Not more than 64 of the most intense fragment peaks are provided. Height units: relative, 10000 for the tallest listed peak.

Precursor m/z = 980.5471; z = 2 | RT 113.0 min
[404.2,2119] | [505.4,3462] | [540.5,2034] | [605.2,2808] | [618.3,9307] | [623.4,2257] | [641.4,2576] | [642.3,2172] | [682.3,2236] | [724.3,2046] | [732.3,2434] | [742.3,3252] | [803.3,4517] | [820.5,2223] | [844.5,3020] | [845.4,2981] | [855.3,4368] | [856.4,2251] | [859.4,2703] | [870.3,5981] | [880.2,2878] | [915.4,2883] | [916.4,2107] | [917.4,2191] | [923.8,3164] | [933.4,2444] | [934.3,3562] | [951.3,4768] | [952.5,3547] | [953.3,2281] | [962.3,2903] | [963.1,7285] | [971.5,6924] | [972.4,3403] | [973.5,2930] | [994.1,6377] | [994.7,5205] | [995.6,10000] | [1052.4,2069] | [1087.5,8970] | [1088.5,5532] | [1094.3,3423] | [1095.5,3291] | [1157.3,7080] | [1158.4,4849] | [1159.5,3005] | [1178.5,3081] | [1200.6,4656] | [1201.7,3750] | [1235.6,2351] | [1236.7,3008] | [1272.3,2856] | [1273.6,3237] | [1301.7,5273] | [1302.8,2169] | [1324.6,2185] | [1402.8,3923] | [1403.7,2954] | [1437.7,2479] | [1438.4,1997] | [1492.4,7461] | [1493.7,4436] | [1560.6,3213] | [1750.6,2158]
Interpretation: GGTLAGTTTLNNGAILTLSGK [very strong]
Modifications: none; Molecular formula: C83H146N24O30; Calculated monoisotopic mass: 1959.0637 Da; Intensity explained: 34%; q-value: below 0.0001; From protein: Antigen 43 (flu, P39180); Position in protein: 445-465; Protein's organism: Escherichia coli; Precursor neutral mass: 1959.080 Da
Fragment annotation:
* 618.3 = y6
* 1087.5 = y11
* 971.5 = parent-H2O++
* 1088.5 = y11 13C
* 1301.7 = y13
* 1200.6 = y12
* 1402.8 = y14
* 1201.7 = y12 13C
* 505.4 = y5
* 742.3 = b9-H2O
* 1560.6 = y16
* 923.8 = y19++
* 1403.7 = y14 13C
* 859.4 = y9
* 641.4 = b8-H2O
* 1437.7 = b16-H2O
* 732.3 = a9
* 1324.6 = b15-H2O
* 1302.8 = y13 13C
* 404.2 = y4

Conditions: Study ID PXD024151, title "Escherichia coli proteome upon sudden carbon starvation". In terms of species, the sample is from Escherichia coli. The sample: material: cells. Protease: trypsin. Spectra were recorded on LTQ Orbitrap Elite using CID fragmentation. The fragment scans are low resolution (about ±0.5 m/z).